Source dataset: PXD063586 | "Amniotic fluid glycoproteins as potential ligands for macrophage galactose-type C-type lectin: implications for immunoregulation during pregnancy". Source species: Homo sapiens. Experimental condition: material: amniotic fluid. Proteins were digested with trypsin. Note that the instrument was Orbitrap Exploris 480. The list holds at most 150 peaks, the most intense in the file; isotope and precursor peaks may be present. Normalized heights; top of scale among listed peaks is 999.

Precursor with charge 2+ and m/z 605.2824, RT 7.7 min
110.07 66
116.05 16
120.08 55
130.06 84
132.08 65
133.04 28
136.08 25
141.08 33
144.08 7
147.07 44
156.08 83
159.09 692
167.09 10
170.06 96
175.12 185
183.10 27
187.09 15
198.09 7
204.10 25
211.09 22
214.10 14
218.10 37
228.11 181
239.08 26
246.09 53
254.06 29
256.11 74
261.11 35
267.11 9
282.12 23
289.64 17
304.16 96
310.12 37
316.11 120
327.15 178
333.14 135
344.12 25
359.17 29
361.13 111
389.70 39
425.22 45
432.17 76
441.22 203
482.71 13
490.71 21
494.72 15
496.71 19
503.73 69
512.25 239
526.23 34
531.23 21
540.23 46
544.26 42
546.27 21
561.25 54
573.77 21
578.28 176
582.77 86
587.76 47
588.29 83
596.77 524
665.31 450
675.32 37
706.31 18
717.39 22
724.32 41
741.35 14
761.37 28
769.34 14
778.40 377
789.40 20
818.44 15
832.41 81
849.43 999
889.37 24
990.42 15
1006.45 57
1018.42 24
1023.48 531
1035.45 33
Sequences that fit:
- WC(pam)ALSHHER | strong
Calculated monoisotopic mass: 1208.5509 Da; Mass error: -0.5 ppm; Backbone bonds with an ion: 8 of 8; Protein's organism: Homo sapiens; Observed mass: 1208.550 Da
Fragment annotation: 175.12 (y1), 304.16 (y2), 441.22 (y3), 578.28 (y4), 289.64 (y4^2+), 665.31 (y5), 778.40 (y6), 389.70 (y6^2+), 849.43 (y7), 425.22 (y7^2+), 1023.48 (y8), 512.25 (y8^2+), 361.13 (b2), 432.17 (b3), 769.34 (b6), 1035.45 (b8), 561.25 (y4-NH3), 761.37 (y6-NH3), 832.41 (y7-NH3), 1006.45 (y8-NH3), 503.73 (y8-NH3^2+), 333.14 (a2), 741.35 (a6), 596.77 (precursor-NH3^2+), 246.09 (int. C(pam)A), 267.11 (int. HE), 359.17 (int. C(pam)AL), 110.07 (imm(H)), 159.09 (imm(W))